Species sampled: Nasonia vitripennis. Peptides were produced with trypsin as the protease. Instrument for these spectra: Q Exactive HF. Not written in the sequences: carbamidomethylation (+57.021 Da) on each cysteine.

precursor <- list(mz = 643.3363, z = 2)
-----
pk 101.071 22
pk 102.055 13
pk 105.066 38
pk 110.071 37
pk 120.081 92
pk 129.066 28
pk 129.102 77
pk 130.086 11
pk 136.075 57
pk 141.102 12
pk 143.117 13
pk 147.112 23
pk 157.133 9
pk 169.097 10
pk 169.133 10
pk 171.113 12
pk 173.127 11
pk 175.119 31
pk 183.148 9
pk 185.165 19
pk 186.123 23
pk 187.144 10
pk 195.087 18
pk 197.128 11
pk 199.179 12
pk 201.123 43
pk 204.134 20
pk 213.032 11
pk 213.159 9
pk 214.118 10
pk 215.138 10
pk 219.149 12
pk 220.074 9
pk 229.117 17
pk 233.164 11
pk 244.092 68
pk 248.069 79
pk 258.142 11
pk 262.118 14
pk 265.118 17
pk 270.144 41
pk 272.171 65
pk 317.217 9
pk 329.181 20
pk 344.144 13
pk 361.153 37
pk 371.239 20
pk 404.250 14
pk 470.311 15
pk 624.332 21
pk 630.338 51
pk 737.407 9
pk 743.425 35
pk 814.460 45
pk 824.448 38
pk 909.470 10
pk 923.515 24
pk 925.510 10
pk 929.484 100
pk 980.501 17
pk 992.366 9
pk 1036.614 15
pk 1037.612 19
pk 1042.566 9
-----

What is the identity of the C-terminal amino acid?
Arginine, written R.

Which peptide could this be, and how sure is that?
GADIDALCVVPR
Estimated probability: 0.90

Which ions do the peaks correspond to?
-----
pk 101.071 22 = a2
pk 102.055 13 = ?
pk 105.066 38 = ?
pk 110.071 37 = ?
pk 120.081 92 = ?
pk 129.066 28 = b2
pk 129.102 77 = ?
pk 130.086 11 = ?
pk 136.075 57 = ?
pk 141.102 12 = ?
pk 143.117 13 = ?
pk 147.112 23 = ?
pk 157.133 9 = ?
pk 169.097 10 = ?
pk 169.133 10 = ?
pk 171.113 12 = ?
pk 173.127 11 = ?
pk 175.119 31 = y1
pk 183.148 9 = ?
pk 185.165 19 = ?
pk 186.123 23 = ?
pk 187.144 10 = ?
pk 195.087 18 = ?
pk 197.128 11 = ?
pk 199.179 12 = ?
pk 201.123 43 = ?
pk 204.134 20 = ?
pk 213.032 11 = ?
pk 213.159 9 = ?
pk 214.118 10 = ?
pk 215.138 10 = ?
pk 219.149 12 = ?
pk 220.074 9 = ?
pk 229.117 17 = ?
pk 233.164 11 = ?
pk 244.092 68 = b3
pk 248.069 79 = ?
pk 258.142 11 = ?
pk 262.118 14 = ?
pk 265.118 17 = ?
pk 270.144 41 = ?
pk 272.171 65 = y2
pk 317.217 9 = ?
pk 329.181 20 = ?
pk 344.144 13 = internal DID
pk 361.153 37 = ?
pk 371.239 20 = y3
pk 404.250 14 = ?
pk 470.311 15 = y4
pk 624.332 21 = ?
pk 630.338 51 = y5
pk 737.407 9 = ?
pk 743.425 35 = y6
pk 814.460 45 = y7
pk 824.448 38 = ?
pk 909.470 10 = ?
pk 923.515 24 = ?
pk 925.510 10 = ?
pk 929.484 100 = y8
pk 980.501 17 = ?
pk 992.366 9 = ?
pk 1036.614 15 = ?
pk 1037.612 19 = ?
pk 1042.566 9 = y9
-----

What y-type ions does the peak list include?
y1, y2, y3, y4, y5, y6, y7, y8 and y9.

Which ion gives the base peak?
The ion observed at m/z 929.484 is y8. It represents the last 8 residues (DALCVVPR), charge 1+.

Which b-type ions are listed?
b2 and b3.